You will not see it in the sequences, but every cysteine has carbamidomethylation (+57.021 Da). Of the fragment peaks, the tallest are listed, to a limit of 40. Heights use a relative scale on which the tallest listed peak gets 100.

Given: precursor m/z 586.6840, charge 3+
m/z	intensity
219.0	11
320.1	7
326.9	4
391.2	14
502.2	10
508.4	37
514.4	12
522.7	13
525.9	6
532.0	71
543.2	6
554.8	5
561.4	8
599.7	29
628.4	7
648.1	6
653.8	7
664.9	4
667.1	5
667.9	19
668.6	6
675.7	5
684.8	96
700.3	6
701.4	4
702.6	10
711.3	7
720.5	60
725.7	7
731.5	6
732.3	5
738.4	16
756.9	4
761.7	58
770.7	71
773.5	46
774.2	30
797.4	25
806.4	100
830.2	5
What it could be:
* KVILLTGSSKGIGLATAE (prob. 99%)
Intensity explained: 53%; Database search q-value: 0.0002; Source protein: Uncharacterized oxidoreductase C30D10.05c (SPBC30D10.05c, O14351); Position in protein: 7-24
Fragment ions: 219.0 (y(2)); 320.1 (y(3)); 391.2 (y(4)); 561.4 (y(6)); 731.5 (y(8)); 668.6 (b(6)); 725.7 (b(7)); 599.7 (b(12)^2); 684.8 (b(14)^2); 770.7 (b(16)^2); 806.4 (b(17)^2); 761.7 (b(16)-H2O^2); 514.4 (b(10)^2 or b(16)^3); 797.4 (b(17)-H2O^2 or b(17)-NH3^2)

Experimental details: The sample was taken from Schizosaccharomyces pombe OY26. Enzyme: Glu-C. Measured on LTQ Orbitrap Elite (CID). MS2 resolution: low (0.5 m/z tolerance).